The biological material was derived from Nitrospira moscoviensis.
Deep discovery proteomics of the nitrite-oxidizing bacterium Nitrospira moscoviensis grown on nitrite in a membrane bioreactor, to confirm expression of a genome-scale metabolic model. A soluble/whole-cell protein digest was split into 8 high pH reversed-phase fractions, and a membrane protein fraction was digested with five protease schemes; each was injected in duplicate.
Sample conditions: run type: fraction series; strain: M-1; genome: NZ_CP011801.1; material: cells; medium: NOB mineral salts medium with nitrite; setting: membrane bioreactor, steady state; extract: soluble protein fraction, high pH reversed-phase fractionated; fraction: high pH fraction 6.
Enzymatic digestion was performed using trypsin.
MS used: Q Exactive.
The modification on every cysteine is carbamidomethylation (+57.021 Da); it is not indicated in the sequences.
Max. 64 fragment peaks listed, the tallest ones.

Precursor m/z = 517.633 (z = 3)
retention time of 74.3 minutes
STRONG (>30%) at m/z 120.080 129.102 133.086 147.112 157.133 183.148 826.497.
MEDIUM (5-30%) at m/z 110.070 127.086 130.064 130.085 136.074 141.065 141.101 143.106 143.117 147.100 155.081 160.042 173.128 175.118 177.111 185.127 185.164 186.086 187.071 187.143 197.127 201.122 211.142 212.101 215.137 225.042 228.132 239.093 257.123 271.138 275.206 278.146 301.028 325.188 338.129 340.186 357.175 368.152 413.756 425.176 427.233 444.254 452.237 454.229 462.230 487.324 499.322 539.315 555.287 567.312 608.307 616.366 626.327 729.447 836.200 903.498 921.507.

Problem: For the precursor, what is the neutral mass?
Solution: A neutral mass of 1549.877 Da follows from (m/z − 1.00728) × 3.

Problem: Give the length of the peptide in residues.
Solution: It has 16 residues.

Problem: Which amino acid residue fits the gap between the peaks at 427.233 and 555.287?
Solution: Difference 128.054, in line with glutamine (Q) (residue mass 128.059).

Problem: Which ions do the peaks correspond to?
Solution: 129.102: y1-H2O | 130.085: y1-NH3 | 147.112: y1 | 157.133: a2 | 185.127: b2 | 186.086: internal-GGA | 187.143: y3++ | 228.132: internal-LGG | 257.123: internal-AGQ | 340.186: internal-PIE | 357.175: internal-IEN | 413.756: y7++ | 427.233: b6 | 454.229: internal-PIEN | 487.324: y4 | 555.287: b7 | 567.312: internal-PIENL | 608.307: b8-H2O | 616.366: y5 | 626.327: b8 | 729.447: y6 | 826.497: y7

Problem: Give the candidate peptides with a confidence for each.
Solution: ALGGAGQAVPIENLLK
Confidence: 0.99
Competing matches: none in contention

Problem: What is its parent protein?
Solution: Iron-sulfur cluster carrier protein (mrp, A0A0K2GD16), residues 266 to 281.

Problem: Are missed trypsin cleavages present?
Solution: Zero missed sites.